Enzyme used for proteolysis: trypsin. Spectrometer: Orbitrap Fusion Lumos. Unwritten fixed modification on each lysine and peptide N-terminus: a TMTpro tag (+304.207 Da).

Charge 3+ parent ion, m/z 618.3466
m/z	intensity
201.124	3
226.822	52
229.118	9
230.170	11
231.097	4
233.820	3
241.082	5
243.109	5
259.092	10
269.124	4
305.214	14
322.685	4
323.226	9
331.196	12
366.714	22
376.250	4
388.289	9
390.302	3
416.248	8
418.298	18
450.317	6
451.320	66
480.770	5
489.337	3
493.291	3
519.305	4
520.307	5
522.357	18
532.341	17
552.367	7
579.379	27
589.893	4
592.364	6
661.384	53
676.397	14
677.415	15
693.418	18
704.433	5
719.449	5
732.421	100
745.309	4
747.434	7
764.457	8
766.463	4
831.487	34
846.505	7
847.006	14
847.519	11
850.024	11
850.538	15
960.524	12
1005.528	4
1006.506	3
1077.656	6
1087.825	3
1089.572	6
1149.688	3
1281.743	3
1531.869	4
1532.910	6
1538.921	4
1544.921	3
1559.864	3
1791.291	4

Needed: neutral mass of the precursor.
Multiplying (m/z − 1.00728) by 3 gives a neutral mass of 1852.018 Da.

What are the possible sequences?
LNEAVEEANGAK
Match confidence: confident

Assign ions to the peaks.
  451.320 y1
  522.357 y2
  579.379 y3
  693.418 y4
  764.457 y5
  418.298 b1
  532.341 b2
  661.384 b3
  732.421 b4
  831.487 b5
  960.524 b6
  1089.572 b7
  676.397 y4-NH3
  747.434 y5-NH3
  390.302 a1
  201.124 VE-CO internal
  229.118 VE internal
  231.097 EE-CO internal
  241.082 EE-H2O internal
  243.109 ANG internal
  259.092 EE internal
  305.214 tag ion

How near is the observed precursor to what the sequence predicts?
The theoretical m/z is 618.3469, which gives an error of -0.4 ppm.

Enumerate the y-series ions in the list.
y1, y2, y3, y4 and y5.